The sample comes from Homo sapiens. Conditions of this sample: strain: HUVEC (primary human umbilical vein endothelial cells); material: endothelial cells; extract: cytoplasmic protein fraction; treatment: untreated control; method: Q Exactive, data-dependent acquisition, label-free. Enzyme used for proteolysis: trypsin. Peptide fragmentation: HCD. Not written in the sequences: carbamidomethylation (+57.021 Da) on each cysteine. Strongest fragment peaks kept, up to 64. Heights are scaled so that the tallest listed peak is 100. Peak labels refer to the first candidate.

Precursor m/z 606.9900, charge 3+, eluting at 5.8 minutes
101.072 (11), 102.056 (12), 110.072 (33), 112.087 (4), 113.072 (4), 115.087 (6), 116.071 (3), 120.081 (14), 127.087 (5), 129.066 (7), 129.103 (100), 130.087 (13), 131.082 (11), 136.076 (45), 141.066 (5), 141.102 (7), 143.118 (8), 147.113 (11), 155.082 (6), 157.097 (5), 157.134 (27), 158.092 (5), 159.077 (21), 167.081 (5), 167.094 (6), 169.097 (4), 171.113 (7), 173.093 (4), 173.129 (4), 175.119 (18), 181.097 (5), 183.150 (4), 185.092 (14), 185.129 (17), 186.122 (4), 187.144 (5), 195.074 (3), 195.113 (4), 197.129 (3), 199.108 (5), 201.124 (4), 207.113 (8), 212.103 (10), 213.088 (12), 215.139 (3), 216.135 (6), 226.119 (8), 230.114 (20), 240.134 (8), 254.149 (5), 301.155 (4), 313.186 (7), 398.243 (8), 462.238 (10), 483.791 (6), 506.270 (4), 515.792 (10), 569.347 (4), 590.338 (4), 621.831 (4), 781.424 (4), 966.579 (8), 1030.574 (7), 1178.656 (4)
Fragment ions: y1+ +K (147.11) | y4+ +PM[+15.9949]A (462.24) | y5+ +K (590.34) | y9+ (1030.57) | y9++ (515.79) | y11++ +PD (621.83) | b2+ +LA (185.13) | y1-H2O+ (129.10) | y1-NH3+ (130.09) | y2-NH3+ (201.12) | y4-CH4SO+ (398.24) | y9-CH4SO+ (966.58) | y9-CH4SO++ (483.79) | y11-CH4SO+ (1178.66) | b3-H2O+ (254.15) | a2+ (157.13) | int(ASA-H2O) (212.10) | int(ASA) (230.11) | int(PSK) (313.19) | imm(Q) (101.07) | imm(Y) (136.08)
Interpretation: LASAAYPDPSKQKPM[+15.9949]AK
Reliability: high
Mods: oxidation on M15; Calculated monoisotopic mass: 1817.9346 Da; Share of listed intensity explained: 52%; From protein: Tyrosine--tRNA ligase, cytoplasmic (YARS1, P54577); Position in protein: 336-352; Precursor neutral mass: 1817.948 Da; Order taken from the database: L1-A2, S3-Y6, P7-D8, P9-Q12, P14-A16